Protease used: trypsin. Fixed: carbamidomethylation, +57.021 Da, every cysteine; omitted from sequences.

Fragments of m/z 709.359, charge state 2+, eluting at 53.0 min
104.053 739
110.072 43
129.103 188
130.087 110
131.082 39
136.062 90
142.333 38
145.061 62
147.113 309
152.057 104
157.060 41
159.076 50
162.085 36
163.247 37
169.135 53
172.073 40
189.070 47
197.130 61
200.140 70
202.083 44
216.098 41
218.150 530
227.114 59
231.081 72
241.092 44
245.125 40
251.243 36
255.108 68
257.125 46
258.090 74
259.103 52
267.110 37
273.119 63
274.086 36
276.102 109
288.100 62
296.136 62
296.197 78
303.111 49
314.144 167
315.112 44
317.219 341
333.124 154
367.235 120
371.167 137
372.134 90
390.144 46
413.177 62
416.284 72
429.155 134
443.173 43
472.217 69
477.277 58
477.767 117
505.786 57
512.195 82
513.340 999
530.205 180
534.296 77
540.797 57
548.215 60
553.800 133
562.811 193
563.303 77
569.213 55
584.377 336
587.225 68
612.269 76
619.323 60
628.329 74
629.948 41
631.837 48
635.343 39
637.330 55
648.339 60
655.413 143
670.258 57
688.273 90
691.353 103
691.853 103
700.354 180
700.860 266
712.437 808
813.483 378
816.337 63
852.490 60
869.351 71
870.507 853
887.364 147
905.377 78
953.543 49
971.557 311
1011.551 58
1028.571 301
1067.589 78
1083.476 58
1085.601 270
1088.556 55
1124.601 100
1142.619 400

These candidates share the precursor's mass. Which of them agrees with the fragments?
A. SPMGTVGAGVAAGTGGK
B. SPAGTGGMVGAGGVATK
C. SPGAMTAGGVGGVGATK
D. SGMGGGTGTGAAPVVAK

Chosen: D (SGMGGGTGTGAAPVVAK).

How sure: almost certain
Annotation:
ion	m/z
y5	513.340
y10	870.507
y8	712.437
imm(M)	104.053
y2	218.150
y14	1142.619
y9	813.483
y3	317.219
y6	584.377
y11	971.557
y1	147.113
y12	1028.571
y13	1085.601
precursor-H2O^2 M+1	700.860
y14-H2O^2	562.811
y1-H2O	129.103
precursor-H2O^2	700.354
b7-H2O	530.205
b4	333.124
b12-H2O	887.364
y7	655.413
b6-H2O	429.155
int APVV	367.235
y11-NH3^2	477.767
y1-NH3	130.087
b3	276.102
y14-H2O	1124.601
b5-H2O	372.134
b9-H2O	688.273
b12	905.377
int PVV	296.197
y13-H2O	1067.589
y14-NH3^2	563.303
y13-H2O^2	534.296
b3-H2O	258.090
y15-H2O^2	628.329
y4	416.284
y2-H2O	200.140
b8-H2O	587.225
int GGGT	273.119
b11-H2O	816.337
b2	145.061
int PV	197.130
b7	548.215
y10-H2O	852.490
y11-H2O^2	477.277
y12-NH3	1011.551
y12-H2O^2	505.786
y15^2	637.330
int PV-CO	169.135
int GT	159.076
int GMGG	303.111
y11-H2O	953.543
int GM	189.070
b5	390.144
b4-H2O	315.112
int GGT	216.098
int GGG	172.073
int GT-CO	131.082